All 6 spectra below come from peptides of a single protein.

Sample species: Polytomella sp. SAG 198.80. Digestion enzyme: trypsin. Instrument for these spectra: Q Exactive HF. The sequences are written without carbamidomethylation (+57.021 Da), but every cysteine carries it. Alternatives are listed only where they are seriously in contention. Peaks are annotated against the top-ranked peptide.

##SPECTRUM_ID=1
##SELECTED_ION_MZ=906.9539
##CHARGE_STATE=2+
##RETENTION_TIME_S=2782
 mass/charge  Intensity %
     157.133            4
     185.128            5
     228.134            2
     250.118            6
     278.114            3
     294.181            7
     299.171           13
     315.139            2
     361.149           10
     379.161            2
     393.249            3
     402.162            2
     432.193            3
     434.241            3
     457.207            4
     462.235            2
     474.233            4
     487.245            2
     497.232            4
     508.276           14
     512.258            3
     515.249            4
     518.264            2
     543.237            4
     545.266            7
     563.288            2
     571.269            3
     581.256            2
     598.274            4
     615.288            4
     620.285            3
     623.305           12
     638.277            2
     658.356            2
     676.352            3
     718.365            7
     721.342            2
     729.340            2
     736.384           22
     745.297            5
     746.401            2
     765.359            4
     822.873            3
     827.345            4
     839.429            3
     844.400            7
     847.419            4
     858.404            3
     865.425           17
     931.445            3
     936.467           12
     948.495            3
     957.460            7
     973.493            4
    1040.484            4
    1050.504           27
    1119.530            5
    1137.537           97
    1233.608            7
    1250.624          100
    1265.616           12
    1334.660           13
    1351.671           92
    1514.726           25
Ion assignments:
294.181	y2 +FK
393.249	y3 +V
508.276	y4 +D
623.305	y5 +D
736.384	y6 +L
865.425	y7 +E
936.467	y8 +A
1050.504	y9 +N
1137.537	y10 +S
1250.624	y11 +L
1351.671	y12 +T
1514.726	y13 +Y
185.128	b2 +AL
299.171	b3 +N
462.235	b4 +Y
563.288	b5 +T
718.365	y6-H2O
847.419	y7-H2O
1119.530	y10-H2O
1233.608	y11-NH3
1334.660	y12-NH3
545.266	b5-H2O
658.356	b6-H2O
931.445	b9-NH3
157.133	a2
434.241	a4
228.134	LN internal
250.118	NY-CO internal
278.114	NY internal
361.149	NYT-H2O internal
379.161	NYT internal
402.162	SNAE internal
Match: ALNYTLSNAELDDVFK - 99%

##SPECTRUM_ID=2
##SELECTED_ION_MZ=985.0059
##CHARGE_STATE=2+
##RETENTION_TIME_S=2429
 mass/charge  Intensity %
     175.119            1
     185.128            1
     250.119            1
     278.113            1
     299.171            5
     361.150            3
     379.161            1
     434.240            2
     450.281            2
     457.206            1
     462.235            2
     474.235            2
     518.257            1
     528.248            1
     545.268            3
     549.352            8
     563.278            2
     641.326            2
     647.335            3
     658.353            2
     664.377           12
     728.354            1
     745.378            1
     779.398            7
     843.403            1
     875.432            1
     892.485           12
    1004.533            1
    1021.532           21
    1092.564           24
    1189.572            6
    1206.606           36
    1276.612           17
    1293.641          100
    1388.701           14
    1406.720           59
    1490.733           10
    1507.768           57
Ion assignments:
175.119	y1 +R
450.281	y3 +FK
549.352	y4 +V
664.377	y5 +D
779.398	y6 +D
892.485	y7 +L
1021.532	y8 +E
1092.564	y9 +A
1206.606	y10 +N
1293.641	y11 +S
1406.720	y12 +L
1507.768	y13 +T
185.128	b2 +AL
299.171	b3 +N
462.235	b4 +Y
563.278	b5 +T
1189.572	y10-NH3
1276.612	y11-NH3
1388.701	y12-H2O
1490.733	y13-NH3
545.268	b5-H2O
658.353	b6-H2O
745.378	b7-H2O
434.240	a4
250.119	NY-CO internal
278.113	NY internal
361.150	NYT-H2O internal
379.161	NYT internal
Match: ALNYTLSNAELDDVFKR - 99%

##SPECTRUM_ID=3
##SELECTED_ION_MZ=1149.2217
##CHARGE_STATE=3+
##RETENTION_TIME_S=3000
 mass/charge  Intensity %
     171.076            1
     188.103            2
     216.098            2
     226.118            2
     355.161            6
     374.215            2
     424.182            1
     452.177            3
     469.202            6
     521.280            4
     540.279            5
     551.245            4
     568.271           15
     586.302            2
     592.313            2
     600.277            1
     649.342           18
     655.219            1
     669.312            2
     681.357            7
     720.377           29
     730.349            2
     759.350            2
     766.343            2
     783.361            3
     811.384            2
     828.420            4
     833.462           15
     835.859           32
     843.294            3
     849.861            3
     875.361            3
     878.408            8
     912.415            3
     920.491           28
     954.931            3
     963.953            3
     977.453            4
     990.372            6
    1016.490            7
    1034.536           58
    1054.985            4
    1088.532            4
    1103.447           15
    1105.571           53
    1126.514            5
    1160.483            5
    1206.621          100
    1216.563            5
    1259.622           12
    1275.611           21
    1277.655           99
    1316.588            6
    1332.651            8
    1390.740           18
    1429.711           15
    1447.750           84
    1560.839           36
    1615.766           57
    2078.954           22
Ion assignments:
374.215	y4
521.280	y5 +F
592.313	y6 +A
649.342	y7 +G
720.377	y8 +A
833.462	y9 +L
920.491	y10 +S
1034.536	y11 +N
1105.571	y12 +A
1206.621	y13 +T
1277.655	y14 +A
1390.740	y15 +L
1447.750	y16 +G
1560.839	y17 +L
1275.611	y25²⁺
1615.766	y32²⁺
216.098	b2 +NT
783.361	b8
1429.711	y28-H2O²⁺
424.182	b5-NH3
766.343	b8-NH3
188.103	a2
226.118	PGA internal
355.161	PGAE internal
469.202	PGAEN internal
568.271	PGAENV internal
Match: NTPGAENVIFSTHCQNDLGLATANSLAGAFAGAR - 99%

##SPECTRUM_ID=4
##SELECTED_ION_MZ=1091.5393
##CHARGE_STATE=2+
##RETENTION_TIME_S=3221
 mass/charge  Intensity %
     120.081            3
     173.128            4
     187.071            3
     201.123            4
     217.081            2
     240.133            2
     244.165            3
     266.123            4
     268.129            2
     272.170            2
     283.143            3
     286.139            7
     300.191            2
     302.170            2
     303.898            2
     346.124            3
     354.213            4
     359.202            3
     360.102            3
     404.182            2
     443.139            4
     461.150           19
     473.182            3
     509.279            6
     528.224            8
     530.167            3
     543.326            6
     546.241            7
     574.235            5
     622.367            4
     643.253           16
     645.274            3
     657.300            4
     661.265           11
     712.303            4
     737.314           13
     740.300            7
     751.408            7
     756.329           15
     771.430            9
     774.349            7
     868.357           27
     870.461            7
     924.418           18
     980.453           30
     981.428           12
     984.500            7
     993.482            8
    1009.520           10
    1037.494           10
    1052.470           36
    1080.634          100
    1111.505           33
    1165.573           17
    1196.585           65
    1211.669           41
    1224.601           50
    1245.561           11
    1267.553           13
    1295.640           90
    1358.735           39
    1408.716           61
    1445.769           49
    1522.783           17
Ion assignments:
244.165	y2 +PK
509.279	y4 +HQ
622.367	y5 +L
751.408	y6 +E
1111.505	y9 +MND
1224.601	y10 +L
1295.640	y11 +A
1408.716	y12 +L
201.123	b2 +SI
302.170	b3 +T
546.241	b5 +DE
661.265	b6 +D
774.349	b7 +I
354.213	y3-H2O
528.224	b5-H2O
643.253	b6-H2O
173.128	a2
346.124	TDE internal
360.102	DED internal
461.150	TDED internal
Match: SITDEDILALMNDELHQPK - 99%

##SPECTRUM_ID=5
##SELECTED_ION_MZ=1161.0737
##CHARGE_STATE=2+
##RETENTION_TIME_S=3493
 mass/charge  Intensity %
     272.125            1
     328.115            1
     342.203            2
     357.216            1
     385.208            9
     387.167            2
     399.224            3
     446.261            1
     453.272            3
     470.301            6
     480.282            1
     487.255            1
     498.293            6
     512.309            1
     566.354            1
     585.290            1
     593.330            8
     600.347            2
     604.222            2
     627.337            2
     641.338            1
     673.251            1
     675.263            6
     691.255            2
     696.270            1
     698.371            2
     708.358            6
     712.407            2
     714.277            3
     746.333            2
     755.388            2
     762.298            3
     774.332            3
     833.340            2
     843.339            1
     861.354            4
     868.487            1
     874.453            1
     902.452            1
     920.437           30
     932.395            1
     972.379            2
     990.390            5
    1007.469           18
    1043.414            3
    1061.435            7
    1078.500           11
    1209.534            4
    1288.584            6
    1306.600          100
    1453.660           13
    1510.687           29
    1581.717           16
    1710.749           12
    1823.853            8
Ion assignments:
446.261	y4
593.330	y5 +F
708.358	y6 +D
920.437	y8 +PD
1007.469	y9 +S
1078.500	y10 +A
1306.600	y12 +PM
1453.660	y13 +F
1510.687	y14 +G
1581.717	y15 +A
1823.853	y17 +IE
385.208	b4
498.293	b5 +I
1288.584	y12-H2O
480.282	b5-H2O
357.216	a4
470.301	a5
272.125	GVD internal
328.115	PDD internal
342.203	DII internal
387.167	PMAS internal
604.222	PDDFE internal
675.263	PDDFEA internal
Match: LGVDIIEAGFPMASPDDFEAVK - 99%

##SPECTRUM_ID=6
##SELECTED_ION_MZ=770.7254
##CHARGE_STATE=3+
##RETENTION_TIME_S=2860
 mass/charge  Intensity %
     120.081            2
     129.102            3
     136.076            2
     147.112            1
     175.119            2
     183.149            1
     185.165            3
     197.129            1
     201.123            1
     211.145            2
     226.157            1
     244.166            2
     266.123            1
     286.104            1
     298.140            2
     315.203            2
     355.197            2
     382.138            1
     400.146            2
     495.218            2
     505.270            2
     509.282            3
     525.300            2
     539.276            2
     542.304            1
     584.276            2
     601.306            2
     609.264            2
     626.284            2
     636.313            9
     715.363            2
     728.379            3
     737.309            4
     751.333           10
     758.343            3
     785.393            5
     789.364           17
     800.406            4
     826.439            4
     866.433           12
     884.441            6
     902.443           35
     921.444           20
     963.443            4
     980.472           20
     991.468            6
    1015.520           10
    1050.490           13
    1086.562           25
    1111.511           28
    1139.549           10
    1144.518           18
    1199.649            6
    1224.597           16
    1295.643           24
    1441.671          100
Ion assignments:
147.112	y1 +K
244.166	y2 +P
509.282	y4 +HQ
866.433	y7 +DEL
980.472	y8 +N
1111.511	y9 +M
1224.597	y10 +L
1295.643	y11 +A
991.468	y17²⁺
789.364	b7
902.443	b8 +I
1015.520	b9 +L
1086.562	b10 +A
1199.649	b11 +L
129.102	y1-H2O
355.197	y3-NH3
963.443	y8-NH3
884.441	b8-H2O
201.123	SI internal
266.123	HQ internal
495.218	DELH internal
Match: KSITDEDILALMNDELHQPK - 99%

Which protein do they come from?
2-isopropylmalate synthase (PPAR00522_LOCUS18002, A0A7S0VD69, Polytomella parva).

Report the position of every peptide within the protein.
LGVDIIEAGFPMASPDDFEAVK (91-112), NTPGAENVIFSTHCQNDLGLATANSLAGAFAGAR (252-285), ALNYTLSNAELDDVFK (411-426), ALNYTLSNAELDDVFKR (411-427), KSITDEDILALMNDELHQPK (436-455), SITDEDILALMNDELHQPK (437-455).

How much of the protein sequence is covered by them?
Residue count: 93 covered of 606 total (15%).